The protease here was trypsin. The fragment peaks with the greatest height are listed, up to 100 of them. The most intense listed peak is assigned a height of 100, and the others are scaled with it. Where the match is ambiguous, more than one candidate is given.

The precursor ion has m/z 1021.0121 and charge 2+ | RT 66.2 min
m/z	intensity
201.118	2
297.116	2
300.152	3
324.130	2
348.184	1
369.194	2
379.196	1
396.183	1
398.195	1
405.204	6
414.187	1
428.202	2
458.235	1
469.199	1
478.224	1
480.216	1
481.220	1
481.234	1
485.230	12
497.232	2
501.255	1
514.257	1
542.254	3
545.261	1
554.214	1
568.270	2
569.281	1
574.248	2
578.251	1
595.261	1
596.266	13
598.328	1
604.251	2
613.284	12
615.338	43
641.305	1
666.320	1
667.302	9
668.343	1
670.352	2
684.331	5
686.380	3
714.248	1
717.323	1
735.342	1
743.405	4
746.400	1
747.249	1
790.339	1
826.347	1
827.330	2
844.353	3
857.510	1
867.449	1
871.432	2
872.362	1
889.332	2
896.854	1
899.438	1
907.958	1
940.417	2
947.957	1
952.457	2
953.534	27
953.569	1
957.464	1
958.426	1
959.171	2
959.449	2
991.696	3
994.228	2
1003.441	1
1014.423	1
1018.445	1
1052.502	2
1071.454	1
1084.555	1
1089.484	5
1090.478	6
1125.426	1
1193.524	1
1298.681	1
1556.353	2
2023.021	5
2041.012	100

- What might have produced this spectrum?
  DLANAGAAC(+57.02)IMPLGAPIGSNK
How sure: 0.99
Alternative assignments: nothing close

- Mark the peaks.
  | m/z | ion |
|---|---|
| 201.12 | a2 |
| 300.15 | b3 |
| 348.18 | y3 |
| 396.18 | b4-H2O |
| 405.20 | y4 |
| 414.19 | b4 |
| 485.23 | b5 |
| 501.26 | y5-NH3 |
| 514.26 | a6 |
| 542.25 | b6 |
| 596.27 | b7-NH3 |
| 613.28 | b7 |
| 615.34 | y6 |
| 666.32 | b8-H2O |
| 667.30 | b8-NH3 |
| 670.35 | y13-H2O²⁺ |
| 684.33 | b8 |
| 686.38 | y7 |
| 743.41 | y8 |
| 826.35 | b9-H2O |
| 827.33 | b9-NH3 |
| 844.35 | b9 |
| 871.43 | y18²⁺ |
| 940.42 | b10-NH3 |
| 953.53 | y10 |
| 1071.45 | b11-NH3 |
| 1084.56 | y11 |
| 2041.01 | precursor |

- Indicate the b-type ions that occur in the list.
  b3, b4, b5, b6, b7, b8 and b9.

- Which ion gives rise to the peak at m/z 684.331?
  At m/z 684.331 the ion is b8, which denotes the first 8 residues (DLANAGAA), charge 1+.

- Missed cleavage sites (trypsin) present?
  None.